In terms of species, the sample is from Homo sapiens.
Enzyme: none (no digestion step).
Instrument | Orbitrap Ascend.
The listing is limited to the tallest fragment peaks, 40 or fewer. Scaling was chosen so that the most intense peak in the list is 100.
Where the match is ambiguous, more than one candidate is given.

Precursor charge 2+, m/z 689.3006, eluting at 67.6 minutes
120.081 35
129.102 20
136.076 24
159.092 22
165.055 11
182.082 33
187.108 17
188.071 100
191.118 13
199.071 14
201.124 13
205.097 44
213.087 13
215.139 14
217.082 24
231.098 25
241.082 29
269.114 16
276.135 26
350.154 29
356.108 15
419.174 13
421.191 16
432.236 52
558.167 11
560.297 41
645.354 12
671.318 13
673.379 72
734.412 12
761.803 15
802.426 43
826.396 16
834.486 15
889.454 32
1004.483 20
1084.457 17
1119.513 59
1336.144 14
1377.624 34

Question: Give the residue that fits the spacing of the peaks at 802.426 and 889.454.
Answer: The two peaks differ by 87.028; this matches serine (S), residue mass 87.032.

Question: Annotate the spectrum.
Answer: y1 at 205.097, y2 at 276.135, y3 at 432.236, y4 at 560.297, y5 at 673.379, y6 at 802.426, y7 at 889.454, y8 at 1004.483, y9 at 1119.513, b2-18 at 241.082, b3-18 at 356.108, b5-18 at 558.167, b9-18 at 1084.457, a2 at 231.098, SE-18 internal at 199.071, SE internal at 217.082, W immonium at 159.092

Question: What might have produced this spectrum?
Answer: {"EEDDSELQRAW": "99%"}

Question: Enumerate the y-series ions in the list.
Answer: y1, y2, y3, y4, y5, y6, y7, y8 and y9.

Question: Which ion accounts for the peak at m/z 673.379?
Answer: m/z 673.379 represents y5, namely the last 5 residues (LQRAW), charge 1+.